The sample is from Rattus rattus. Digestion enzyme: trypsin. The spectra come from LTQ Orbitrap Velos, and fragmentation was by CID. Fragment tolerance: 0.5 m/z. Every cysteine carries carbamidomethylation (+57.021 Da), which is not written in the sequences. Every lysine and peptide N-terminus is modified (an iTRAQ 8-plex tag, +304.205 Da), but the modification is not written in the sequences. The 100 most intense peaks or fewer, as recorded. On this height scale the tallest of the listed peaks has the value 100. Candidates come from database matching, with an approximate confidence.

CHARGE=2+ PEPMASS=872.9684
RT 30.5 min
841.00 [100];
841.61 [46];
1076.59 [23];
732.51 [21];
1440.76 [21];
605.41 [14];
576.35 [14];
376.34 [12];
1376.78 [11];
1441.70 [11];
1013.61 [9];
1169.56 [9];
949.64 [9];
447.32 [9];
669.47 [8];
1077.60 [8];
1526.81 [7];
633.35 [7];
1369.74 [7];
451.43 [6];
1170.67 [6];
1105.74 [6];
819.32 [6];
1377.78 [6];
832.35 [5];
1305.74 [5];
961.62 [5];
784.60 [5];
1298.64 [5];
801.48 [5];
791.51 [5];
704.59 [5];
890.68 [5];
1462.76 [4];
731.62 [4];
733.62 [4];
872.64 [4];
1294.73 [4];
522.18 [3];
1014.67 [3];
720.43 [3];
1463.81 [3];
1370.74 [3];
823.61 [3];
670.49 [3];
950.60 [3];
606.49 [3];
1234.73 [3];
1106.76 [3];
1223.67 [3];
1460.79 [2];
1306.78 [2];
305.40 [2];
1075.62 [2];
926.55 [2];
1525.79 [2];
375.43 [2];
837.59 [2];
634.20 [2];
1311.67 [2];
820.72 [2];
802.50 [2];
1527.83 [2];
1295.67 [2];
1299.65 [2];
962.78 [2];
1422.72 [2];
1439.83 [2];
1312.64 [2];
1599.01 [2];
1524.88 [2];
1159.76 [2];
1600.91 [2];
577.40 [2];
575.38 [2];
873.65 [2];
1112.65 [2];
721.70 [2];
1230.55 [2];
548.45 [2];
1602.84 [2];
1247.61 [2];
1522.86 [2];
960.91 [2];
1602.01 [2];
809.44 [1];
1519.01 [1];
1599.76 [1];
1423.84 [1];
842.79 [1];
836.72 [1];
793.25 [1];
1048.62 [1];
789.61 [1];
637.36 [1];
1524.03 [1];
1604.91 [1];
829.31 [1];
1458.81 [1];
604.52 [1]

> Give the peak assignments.
451.43 [y1] | 669.47 [y3] | 784.60 [y4] | 926.55 [y6] | 1013.61 [y7] | 1169.56 [y9] | 1298.64 [y10] | 1369.74 [y11] | 376.34 [b1] | 447.32 [b2] | 576.35 [b3] | 633.35 [b4] | 732.51 [b5] | 961.62 [b8] | 1076.59 [b9] | 1223.67 [b10] | 1294.73 [b11] | 801.48 [b6-H2O] | 605.41 [a4] | 704.59 [a5] | 791.51 [a6] | 577.40 [b3 M+1] | 634.20 [b4 M+1] | 670.49 [y3 M+1] | 733.62 [b5 M+1] | 802.50 [b6-H2O M+1] | 962.78 [b8 M+1] | 1014.67 [y7 M+1] | 1077.60 [b9 M+1] | 1170.67 [y9 M+1] | 1295.67 [b11 M+1] | 1299.65 [y10 M+1] | 1370.74 [y11 M+1]

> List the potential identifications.
AAEGVSAADM[+15.9949]AK
Estimated confidence: 99%